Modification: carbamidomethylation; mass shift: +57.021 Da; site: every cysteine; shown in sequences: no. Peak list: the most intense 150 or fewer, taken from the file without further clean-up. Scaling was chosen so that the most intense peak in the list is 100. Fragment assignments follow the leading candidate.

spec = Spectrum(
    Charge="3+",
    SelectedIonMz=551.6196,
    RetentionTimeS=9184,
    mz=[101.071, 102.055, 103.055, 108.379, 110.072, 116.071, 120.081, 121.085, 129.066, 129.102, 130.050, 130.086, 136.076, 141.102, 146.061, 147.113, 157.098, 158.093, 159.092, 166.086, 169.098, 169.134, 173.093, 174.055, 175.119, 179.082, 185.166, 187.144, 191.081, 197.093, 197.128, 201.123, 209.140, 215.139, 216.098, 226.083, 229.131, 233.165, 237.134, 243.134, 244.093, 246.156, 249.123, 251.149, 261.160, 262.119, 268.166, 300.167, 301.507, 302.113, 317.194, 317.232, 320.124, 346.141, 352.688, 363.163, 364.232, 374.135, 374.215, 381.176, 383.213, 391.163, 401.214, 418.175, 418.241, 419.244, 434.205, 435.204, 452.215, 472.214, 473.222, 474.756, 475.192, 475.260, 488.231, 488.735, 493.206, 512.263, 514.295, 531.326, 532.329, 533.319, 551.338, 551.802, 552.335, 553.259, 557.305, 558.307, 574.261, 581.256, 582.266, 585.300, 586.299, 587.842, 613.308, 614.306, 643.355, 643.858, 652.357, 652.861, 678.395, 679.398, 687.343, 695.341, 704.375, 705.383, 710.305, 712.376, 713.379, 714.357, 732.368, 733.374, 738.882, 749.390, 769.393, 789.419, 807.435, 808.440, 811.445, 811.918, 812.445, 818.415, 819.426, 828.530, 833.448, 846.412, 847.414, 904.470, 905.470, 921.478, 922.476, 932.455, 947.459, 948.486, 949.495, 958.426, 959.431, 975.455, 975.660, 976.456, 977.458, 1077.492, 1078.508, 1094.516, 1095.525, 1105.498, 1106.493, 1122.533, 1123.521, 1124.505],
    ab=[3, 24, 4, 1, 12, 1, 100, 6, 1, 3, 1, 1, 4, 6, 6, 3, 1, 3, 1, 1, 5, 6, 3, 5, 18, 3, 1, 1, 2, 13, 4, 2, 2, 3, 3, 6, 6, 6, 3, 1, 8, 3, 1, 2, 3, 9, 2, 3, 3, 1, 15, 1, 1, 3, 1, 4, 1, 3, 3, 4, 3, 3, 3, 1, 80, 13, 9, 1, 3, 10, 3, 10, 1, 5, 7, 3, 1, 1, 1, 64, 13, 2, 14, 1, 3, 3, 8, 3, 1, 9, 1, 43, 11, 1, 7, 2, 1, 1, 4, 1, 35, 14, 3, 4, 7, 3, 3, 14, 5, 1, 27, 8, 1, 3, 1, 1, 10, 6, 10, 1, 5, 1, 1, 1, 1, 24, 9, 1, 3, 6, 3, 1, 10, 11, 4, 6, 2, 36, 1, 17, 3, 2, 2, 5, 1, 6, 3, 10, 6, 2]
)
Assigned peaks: 102.055 [E immonium], 120.081 [F immonium], 121.085 [F immonium+i], 158.093 [y1-NH3], 173.093 [int(TA)], 175.119 [y1], 187.144 [int(IT-CO)], 197.128 [int(IT-H2O)], 215.139 [int(IT)], 216.098 [int(NE-CO)], 226.083 [int(NE-H2O)], 229.131 [y2-NH3], 233.165 [int(LF-CO)], 244.093 [int(NE)], 246.156 [y2], 261.160 [int(LF)], 262.119 [int(FN)], 300.167 [y3-NH3], 317.194 [y3], 391.163 [int(FNE)], 401.214 [y4-NH3], 418.241 [y4], 419.244 [y4+i], 472.214 [b4], 473.222 [b4+i], 488.231 [b8^2], 488.735 [b8^2+i], 514.295 [y5-NH3], 531.326 [y5], 532.329 [y5+i], 557.305 [a5], 558.307 [a5+i], 585.300 [b5], 586.299 [b5+i], 678.395 [y6], 679.398 [y6+i], 695.341 [b12-H2O^2], 704.375 [a6], 705.383 [a6+i], 714.357 [b6-H2O], 732.368 [b6], 733.374 [b6+i], 807.435 [y7], 808.440 [y7+i], 818.415 [a7], 846.412 [b7], 847.414 [b7+i], 921.478 [y8], 922.476 [y8+i], 947.459 [a8], 958.426 [b8-NH3], 959.431 [b8-NH3+i], 975.455 [b8], 976.456 [b8+i], 977.458 [b8+2i], 1105.498 [b9-NH3], 1106.493 [b9-NH3+i], 1122.533 [b9]
Best match: DREALFNEFITAAR [0.99]
Modified residues: none; Molecular formula: C73H113N21O23; Error: +3.1 ppm; Source protein: Transcription elongation regulator 1 (TCERG1, A0A8V0YLI3); Taxon: Gallus gallus; Precursor neutral mass: 1651.837 Da; Stretches of unproven order: D1-A4

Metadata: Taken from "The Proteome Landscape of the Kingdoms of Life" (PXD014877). The protease here was trypsin. The mass spectrometer used was Q Exactive, with HCD as the fragmentation method.